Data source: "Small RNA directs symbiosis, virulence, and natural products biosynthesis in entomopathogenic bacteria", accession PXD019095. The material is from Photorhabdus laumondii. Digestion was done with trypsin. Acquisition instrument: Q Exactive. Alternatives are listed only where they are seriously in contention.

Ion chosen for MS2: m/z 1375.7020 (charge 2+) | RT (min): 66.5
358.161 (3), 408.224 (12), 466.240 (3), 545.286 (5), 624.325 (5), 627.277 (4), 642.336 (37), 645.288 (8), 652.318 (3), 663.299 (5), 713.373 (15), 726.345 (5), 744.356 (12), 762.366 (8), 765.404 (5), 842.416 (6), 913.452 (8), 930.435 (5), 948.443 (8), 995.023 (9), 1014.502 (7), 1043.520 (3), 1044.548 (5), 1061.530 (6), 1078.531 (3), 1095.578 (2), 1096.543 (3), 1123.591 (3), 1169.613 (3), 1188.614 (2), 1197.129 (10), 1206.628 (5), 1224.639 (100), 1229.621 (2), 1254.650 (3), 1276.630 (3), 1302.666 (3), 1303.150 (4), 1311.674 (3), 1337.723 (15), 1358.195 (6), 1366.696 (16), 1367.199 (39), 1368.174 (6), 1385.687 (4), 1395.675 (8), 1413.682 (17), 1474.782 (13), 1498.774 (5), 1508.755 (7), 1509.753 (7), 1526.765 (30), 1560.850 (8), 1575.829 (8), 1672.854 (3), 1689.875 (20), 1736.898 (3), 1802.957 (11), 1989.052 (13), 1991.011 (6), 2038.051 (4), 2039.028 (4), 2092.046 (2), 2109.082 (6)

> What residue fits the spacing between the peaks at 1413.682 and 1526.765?
Gap of 113.083 observed, consistent with residue mass 113.084 for leucine or isoleucine (L/I).

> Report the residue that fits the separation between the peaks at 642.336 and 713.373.
Difference 71.037, in line with alanine (A) (residue mass 71.037).

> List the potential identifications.
ELDFGTVWINTHIPLTAEAPHGGFK [firm]

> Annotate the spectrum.
1224.639 -> y12, 1367.199 -> p-NH3++, 642.336 -> y6, 1526.765 -> b13, 1689.875 -> y16, 1413.682 -> b12, 1366.696 -> p-H2O++, 713.373 -> y7, 1337.723 -> y13, 1989.052 -> y18, 1474.782 -> y14, 408.224 -> y4, 744.356 -> b7-H2O, 1802.957 -> y17, 1197.129 -> y22++, 995.023 -> y18++, 1395.675 -> b12-H2O, 1575.829 -> y15, 948.443 -> b8, 762.366 -> b7, 913.452 -> y9, 645.288 -> b6-H2O, 1014.502 -> y10, 1509.753 -> b13-H2O isotope, 1508.755 -> b13-H2O, 1061.530 -> b9, 842.416 -> y8, 2109.082 -> b19, 663.299 -> b6, 1498.774 -> a13, 930.435 -> b8-H2O, 545.286 -> y5, 1044.548 -> y19++, 1206.628 -> y12-H2O, 1385.687 -> a12, 1043.520 -> b9-H2O, 1123.591 -> y21++, 466.240 -> internal-INTH, 1672.854 -> y16-NH3, 358.161 -> b3, 1276.630 -> b11, 1736.898 -> b15, 1188.614 -> y22-NH3++, 2092.046 -> b19-NH3